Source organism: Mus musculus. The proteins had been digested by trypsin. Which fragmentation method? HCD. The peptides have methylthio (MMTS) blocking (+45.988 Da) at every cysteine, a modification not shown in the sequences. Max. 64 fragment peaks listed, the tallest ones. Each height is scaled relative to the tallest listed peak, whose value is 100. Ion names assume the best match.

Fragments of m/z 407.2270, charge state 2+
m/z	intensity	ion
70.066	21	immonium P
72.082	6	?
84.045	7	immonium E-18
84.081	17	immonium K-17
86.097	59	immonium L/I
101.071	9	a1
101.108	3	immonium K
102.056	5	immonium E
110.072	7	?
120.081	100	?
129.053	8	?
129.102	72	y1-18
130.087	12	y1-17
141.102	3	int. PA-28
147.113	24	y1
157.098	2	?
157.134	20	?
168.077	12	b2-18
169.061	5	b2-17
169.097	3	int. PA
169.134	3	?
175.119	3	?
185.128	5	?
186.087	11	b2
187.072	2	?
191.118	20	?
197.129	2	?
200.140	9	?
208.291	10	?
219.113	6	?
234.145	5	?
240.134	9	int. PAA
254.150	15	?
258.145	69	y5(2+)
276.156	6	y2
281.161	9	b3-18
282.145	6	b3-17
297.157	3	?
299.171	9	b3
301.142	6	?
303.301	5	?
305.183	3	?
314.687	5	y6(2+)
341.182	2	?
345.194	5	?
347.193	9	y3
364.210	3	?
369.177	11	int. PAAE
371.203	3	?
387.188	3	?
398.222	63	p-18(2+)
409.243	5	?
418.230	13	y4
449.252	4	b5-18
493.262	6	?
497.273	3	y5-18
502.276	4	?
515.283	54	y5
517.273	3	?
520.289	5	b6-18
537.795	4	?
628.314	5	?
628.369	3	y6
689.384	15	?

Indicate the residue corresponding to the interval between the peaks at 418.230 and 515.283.
The difference is 97.053, which corresponds to proline (P), residue mass 97.053.

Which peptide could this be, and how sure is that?
QGIPAAEK
Confidence in the match: very strong, 99%

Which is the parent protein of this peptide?
Ankyrin repeat domain-containing protein 11 (Ankrd11, E9Q4F7), residues 2332 to 2339.